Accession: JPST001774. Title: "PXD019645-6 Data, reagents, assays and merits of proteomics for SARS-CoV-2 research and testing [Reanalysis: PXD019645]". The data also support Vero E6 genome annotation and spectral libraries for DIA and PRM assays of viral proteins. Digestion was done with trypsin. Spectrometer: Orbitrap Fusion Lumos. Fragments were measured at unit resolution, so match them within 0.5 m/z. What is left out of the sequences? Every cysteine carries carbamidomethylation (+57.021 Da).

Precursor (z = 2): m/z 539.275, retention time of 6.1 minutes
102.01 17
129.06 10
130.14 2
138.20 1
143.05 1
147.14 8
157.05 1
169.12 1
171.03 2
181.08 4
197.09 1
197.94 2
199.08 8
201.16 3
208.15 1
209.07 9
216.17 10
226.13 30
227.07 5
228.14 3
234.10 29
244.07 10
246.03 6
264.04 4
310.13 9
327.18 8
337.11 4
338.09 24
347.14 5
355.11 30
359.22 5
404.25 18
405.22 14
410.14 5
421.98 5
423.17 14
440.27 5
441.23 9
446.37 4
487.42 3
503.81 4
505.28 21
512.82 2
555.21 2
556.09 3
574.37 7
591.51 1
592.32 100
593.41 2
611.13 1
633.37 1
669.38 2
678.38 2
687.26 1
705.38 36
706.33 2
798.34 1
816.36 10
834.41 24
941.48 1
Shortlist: {"ENELSTGLSK": "99%"}
Elemental formula: C44H76N12O19
Theoretical neutral mass: 1076.5350 Da
Matched intensity: 67%
Stretches of unproven order: E1-N2
Peaks accounted for: a1 at 102.01, y1-H2O at 129.06, y1 at 147.14, a2 or y2-H2O at 216.17, b2-H2O at 226.13, y2 at 234.10, b2 at 244.07, y3 at 347.14, b3-H2O at 355.11, y4 at 404.25, y5 at 505.28, b5-H2O at 555.21, y6-H2O at 574.37, y6 at 592.32, y6 isotope at 593.41, y7 at 705.38, y7 isotope at 706.33, a8 or y8-H2O at 816.36, y8 at 834.41